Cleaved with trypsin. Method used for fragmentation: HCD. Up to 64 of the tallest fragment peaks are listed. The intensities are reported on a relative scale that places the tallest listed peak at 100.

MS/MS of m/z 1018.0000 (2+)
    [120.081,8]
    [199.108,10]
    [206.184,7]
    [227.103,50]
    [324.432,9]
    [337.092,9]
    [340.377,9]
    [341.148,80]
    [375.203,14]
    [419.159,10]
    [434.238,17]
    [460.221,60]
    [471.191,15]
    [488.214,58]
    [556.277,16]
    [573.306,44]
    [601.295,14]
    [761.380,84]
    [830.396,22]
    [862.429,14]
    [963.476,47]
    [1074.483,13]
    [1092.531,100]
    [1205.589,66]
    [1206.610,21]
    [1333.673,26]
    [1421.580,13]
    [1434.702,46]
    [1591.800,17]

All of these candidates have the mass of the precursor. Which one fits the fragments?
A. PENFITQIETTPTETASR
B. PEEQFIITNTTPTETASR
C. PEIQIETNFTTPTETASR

A
The b and y ion matches total 13 for A, 5 for B and 5 for C.

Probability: 0.99
Interpreted peaks: {"434.238": "y4", "761.380": "y7", "862.429": "y8", "963.476": "y9", "1092.531": "y10", "1205.589": "y11", "1333.673": "y12", "1434.702": "y13", "227.103": "b2", "341.148": "b3", "488.214": "b4", "601.295": "b5", "830.396": "b7", "471.191": "b4-NH3", "199.108": "a2", "460.221": "a4", "573.306": "a5", "375.203": "internal-NFI", "120.081": "imm F"}